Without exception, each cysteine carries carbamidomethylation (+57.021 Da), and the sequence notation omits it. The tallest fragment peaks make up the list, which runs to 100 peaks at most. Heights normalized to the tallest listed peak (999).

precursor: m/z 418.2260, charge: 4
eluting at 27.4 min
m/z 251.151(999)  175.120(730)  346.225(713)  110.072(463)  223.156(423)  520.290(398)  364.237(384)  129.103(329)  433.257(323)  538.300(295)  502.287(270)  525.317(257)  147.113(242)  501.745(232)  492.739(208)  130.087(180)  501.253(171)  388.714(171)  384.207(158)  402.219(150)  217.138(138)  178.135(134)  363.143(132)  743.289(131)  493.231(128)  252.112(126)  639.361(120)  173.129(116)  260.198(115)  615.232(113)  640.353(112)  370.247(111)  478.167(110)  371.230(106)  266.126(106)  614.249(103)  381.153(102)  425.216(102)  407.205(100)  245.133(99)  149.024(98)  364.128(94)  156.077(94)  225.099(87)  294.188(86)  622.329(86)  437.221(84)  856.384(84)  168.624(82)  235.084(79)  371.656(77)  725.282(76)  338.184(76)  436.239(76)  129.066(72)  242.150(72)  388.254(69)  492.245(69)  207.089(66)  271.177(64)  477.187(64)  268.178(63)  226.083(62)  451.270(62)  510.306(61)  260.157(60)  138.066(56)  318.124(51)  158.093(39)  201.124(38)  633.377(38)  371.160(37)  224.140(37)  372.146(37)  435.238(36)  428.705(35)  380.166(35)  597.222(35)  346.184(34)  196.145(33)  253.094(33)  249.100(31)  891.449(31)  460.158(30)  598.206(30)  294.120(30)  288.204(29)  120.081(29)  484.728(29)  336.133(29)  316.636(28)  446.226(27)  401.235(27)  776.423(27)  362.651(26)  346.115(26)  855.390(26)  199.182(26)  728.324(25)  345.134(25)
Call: HLISSLQN[Deamidated]HNHQLK
Est. probability: 98%
Other possibilities: none found
Modified residues: deamidation on N8
Calculated mass: 1668.8696 Da
Error: +3.2 ppm
Bond coverage: 11 of 13
Measured neutral mass: 1668.875 Da
Fragment assignments: b2 = 251.151 | b3-H2O = 346.225 | imm H = 110.072 | a2 = 223.156 | b5-H2O = 520.290 | b3 = 364.237 | y1-H2O = 129.103 | b4-H2O = 433.257 | b5 = 538.300 | y4 = 525.317 | y1 = 147.113 | y8-NH3 2+ = 501.745 | y1-NH3 = 130.087 | y6 2+ = 388.714 | internal HN = 252.112 | y5 = 639.361 | internal IS-CO = 173.129 | y2 = 260.198 | y3-H2O = 370.247 | y3-NH3 = 371.230 | internal HQ = 266.126 | internal QN[Deamidated]H = 381.153 | internal N[Deamidated]H-CO = 225.099 | y5-NH3 = 622.329 | internal LQ = 242.150 | y3 = 388.254 | b4 = 451.270 | a5 = 510.306 | internal IS = 201.124 | b6-H2O = 633.377 | internal N[Deamidated]H = 253.094 | y7 = 891.449 | y7 2+ = 446.226 | y6 = 776.423

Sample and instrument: Material from Homo sapiens was analysed. The protein sample was treated with trypsin for digestion. Fragmented by HCD.